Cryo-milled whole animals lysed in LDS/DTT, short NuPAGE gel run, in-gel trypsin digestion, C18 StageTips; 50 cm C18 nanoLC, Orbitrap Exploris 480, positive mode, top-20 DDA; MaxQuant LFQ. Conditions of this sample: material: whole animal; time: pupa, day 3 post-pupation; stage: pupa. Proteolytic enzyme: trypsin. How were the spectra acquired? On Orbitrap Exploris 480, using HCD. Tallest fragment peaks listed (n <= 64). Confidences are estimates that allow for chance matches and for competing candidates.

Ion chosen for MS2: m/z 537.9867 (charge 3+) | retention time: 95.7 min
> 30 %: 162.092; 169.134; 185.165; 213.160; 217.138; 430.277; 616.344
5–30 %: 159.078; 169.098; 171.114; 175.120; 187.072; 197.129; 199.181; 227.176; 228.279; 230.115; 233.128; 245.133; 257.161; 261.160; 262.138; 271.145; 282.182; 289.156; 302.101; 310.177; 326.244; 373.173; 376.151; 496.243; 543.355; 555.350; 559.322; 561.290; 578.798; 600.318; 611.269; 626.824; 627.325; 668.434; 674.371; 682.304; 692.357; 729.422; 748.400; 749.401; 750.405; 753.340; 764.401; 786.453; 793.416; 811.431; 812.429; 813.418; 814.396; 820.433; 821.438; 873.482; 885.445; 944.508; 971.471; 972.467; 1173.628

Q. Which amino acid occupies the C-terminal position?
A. That is arginine (R).

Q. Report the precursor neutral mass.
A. The value is 1610.938 Da, the product of (m/z − 1.00728) and 3.

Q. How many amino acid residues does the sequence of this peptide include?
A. 17 residues long.

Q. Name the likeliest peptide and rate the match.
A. IVLITGAASGIGEGVVR
ID confidence: confident, 99%

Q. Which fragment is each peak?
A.
mz,ion
175.120,y1
185.165,a2
213.160,b2
230.115,int(TGA)
257.161,y2-NH3
326.244,b3
430.277,y4
559.322,y5
578.798,y13-NH3 2+
616.344,y6
668.434,b7
729.422,y7
786.453,y8
873.482,y9
944.508,y10
1173.628,y13
Looks chimeric with: LMLPALC(cam)HLAVEDK (3+, m/z 537.29): b2 245.133, y2 262.138, y5 561.290, y6 674.371, y7 811.431, y8 971.471